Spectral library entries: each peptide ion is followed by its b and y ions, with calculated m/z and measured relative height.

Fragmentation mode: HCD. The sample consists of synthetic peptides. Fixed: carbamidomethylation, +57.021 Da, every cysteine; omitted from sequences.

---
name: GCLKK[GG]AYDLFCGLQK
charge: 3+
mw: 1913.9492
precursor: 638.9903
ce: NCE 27
mz: [147.113,218.059,275.171,331.143,376.692,386.710,433.234,445.277,468.242,525.755,582.298,605.308,655.832,701.376,728.866,752.376,764.358,772.413,792.914,820.900,849.456,865.460,884.929,935.477,980.487,1050.504,1143.550,1163.588,1310.656]
intensity: [13,42,7,13,9,8,5,19,14,31,24,68,9,8,9,100,6,17,24,11,35,52,5,15,55,14,21,6,4]
assignment: ["y1","b2","y2","b3","y6(2+)","b6(2+)","y7(2+)","y4","b7(2+)","b8(2+)","b9(2+)","y5","b10(2+)","b5","y11(2+)","y6","b12(2+)","b6","y12(2+)","b13(2+)","y13(2+)","y7","b14(2+)","b7","y8","b8","y9","b9","b10"]

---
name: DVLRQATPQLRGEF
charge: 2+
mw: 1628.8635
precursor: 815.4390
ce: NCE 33
mz: [166.086,215.103,484.288,612.346,639.867,683.383,708.391,732.900,757.926,784.431,846.447,947.495,1009.543,1018.532,1122.627,1146.590]
intensity: [5,17,20,3,25,9,9,21,100,31,33,13,10,16,7,21]
assignment: ["y1","b2","b4","b5","b11(2+)","b6","y12(2+)","b13(2+)","y13(2+)","b7","y7","y8","b9","y9","b10","y10"]

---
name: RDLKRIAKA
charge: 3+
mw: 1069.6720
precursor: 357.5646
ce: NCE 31
mz: [218.150,272.135,289.187,335.211,343.737,385.219,391.753,400.279,427.272,457.793,491.319,513.314,558.372,686.467,799.551,853.537,914.578]
intensity: [9,100,4,87,1,9,33,6,63,3,52,14,4,4,2,2,2]
assignment: ["y2","b2","y3","b5(2+)","y6(2+)","b3","b6(2+)","y7(2+)","b7(2+)","y8(2+)","b8(2+)","b4","y5","y6","y7","b7","y8"]

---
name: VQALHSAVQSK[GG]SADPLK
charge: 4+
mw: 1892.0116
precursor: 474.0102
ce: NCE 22
mz: [147.113,228.134,260.197,275.161,299.171,318.677,354.195,357.250,403.730,421.898,436.745,450.909,467.759,472.277,474.588,480.261,494.595,511.275,512.930,532.290,543.314,544.291,545.281,555.969,593.825,598.655,630.346,632.344,672.859,707.383,741.389,806.452,959.516]
intensity: [15,36,3,6,3,5,7,68,5,5,7,4,12,10,37,15,8,6,30,6,21,9,5,100,5,60,71,4,12,13,4,9,5]
assignment: ["y1","b2","y2","b5(2+)","b3","b6(2+)","b7(2+)","y3","b8(2+)","b11(3+)","y7(2+)","b12(3+)","b9(2+)","y4","b13(3+)","y8(2+)","y13(3+)","b10(2+)","b14(3+)","y14(3+)","y5","y9(2+)","b15(3+)","y15(3+)","y10(2+)","y16(3+)","y6","b11(2+)","y12(2+)","b7","y13(2+)","b8","y8"]

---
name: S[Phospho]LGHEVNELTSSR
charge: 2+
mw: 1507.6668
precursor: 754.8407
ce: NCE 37
mz: [175.119,262.151,450.231,475.170,563.315,586.289,604.213,614.799,692.357,806.400,905.469,1034.511,1171.570,1228.592]
intensity: [20,6,17,2,29,27,2,5,15,69,100,89,12,6]
assignment: ["y1","y2","y4","b4","y5","y10(2+)","b5","y11(2+)","y6","y7","y8","y9","y10","y11"]

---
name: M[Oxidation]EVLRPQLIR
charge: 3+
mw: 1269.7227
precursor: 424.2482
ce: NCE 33
mz: [175.119,277.085,288.203,313.703,376.154,391.753,401.287,448.295,497.830,529.346,562.351,626.398]
intensity: [28,5,8,12,4,27,9,100,83,4,41,39]
assignment: ["y1","b2","y2","y5(2+)","b3","y6(2+)","y3","y7(2+)","y8(2+)","y4","y9(2+)","y5"]